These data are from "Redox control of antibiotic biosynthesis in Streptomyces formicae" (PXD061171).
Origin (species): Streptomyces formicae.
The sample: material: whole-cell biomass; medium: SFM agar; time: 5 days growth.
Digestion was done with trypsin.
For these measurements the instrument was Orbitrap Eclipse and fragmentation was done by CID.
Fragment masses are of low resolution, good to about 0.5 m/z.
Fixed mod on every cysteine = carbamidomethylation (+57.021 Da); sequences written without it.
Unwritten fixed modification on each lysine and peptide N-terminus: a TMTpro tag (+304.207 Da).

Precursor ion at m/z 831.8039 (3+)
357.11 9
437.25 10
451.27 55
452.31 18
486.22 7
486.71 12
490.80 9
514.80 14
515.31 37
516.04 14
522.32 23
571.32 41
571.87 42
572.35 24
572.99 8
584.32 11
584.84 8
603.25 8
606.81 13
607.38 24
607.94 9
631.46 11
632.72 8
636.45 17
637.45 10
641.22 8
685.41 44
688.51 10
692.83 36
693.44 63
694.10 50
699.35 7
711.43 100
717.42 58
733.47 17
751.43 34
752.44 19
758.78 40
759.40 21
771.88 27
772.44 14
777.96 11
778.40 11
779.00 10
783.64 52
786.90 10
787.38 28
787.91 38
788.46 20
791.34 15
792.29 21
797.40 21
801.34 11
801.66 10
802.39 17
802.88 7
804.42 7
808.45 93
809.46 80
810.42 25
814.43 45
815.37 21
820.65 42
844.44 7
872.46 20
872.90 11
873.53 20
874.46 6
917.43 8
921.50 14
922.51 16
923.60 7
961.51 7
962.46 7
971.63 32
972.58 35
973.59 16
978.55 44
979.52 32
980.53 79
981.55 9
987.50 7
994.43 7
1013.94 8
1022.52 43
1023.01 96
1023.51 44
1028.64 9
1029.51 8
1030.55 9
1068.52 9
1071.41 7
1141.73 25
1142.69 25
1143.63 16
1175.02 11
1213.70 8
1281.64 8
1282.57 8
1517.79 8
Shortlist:
- NVIGLAVGIADGMGLGDNAK - 0.99
PTMs: only the fixed ones | Chemical formula: C96[13C]14H187N25[15N]4O33S | Calculated mass: 2492.3918 Da | Intensity explained: 29% | Bonds covered: 15 of 19 | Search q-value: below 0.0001 | Order not shown by the fragments: N1-I3, A6-V7, D11-G12
Peak assignments: y1 at 451.27, y2 at 522.32, y3 at 636.45, y4 at 751.43, y5 at 808.45, y6 at 921.50, y7 at 978.55, y10 at 1281.64, y10++ at 641.22, b3 at 631.46, b4 at 688.51, b5 at 801.66, b7 at 971.63, b8 at 1028.64, b9 at 1141.73, b10++ at 607.38, b12++ at 692.83, b13++ at 758.78, b14++ at 786.90, b19++ at 1022.52, y7-NH3 at 961.51, b14-H2O++ at 777.96, y12++ or y4-H2O at 733.47, b6 or b16++ at 872.46, y1 M+1 at 452.31, y4 M+1 at 752.44, y7 M+1 at 979.52